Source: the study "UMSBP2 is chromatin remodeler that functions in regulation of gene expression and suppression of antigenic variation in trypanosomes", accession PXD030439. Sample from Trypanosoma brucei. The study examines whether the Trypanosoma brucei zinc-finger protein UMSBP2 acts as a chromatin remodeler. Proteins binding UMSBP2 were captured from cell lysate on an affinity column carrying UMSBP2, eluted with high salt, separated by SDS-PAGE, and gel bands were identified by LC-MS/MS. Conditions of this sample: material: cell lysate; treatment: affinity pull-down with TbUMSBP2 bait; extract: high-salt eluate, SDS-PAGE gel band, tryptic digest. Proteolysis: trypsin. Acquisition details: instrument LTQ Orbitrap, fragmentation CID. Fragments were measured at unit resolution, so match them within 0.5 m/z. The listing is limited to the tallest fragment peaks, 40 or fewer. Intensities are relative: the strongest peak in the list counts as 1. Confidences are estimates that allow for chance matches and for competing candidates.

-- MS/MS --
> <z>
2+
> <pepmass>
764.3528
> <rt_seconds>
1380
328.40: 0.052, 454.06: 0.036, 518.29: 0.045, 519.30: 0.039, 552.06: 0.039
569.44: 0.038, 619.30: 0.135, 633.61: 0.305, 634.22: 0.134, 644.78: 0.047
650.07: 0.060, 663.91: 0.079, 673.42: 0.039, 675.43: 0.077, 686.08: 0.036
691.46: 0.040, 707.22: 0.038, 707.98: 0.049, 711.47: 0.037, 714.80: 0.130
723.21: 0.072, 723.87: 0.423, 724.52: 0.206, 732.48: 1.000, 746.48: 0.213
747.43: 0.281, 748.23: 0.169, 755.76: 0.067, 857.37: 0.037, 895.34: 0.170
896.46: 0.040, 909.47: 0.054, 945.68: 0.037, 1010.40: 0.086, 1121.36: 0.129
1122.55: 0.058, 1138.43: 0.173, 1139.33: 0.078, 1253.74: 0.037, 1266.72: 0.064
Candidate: NM[Oxidation]KQDFEAC[Carbamidomethyl]LGAK
Confidence: 99%
Modifications: oxidation on M2 and carbamidomethylation on C9 | Chemical formula: C63H102N18O22S2 | Theoretical neutral mass: 1526.6857 Da | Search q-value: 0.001 | From protein: Aconitate hydratase (Tb10.61.2880, Q388J9) | Position in protein: 393-405 | Organism: Trypanosoma brucei | Residues whose order the peaks leave open: F6-E7, A8-K13
Peak labels: y11^2+ = 633.61 | y10 = 1138.43 | y8 = 895.34 | y6 = 619.30 | y10-NH3 = 1121.36 | y9 = 1010.40 | y10 isotope = 1139.33 | y11 = 1266.72 | b7 = 909.47 | b4 = 518.29 | y8 isotope = 896.46 | y12^2+ = 707.22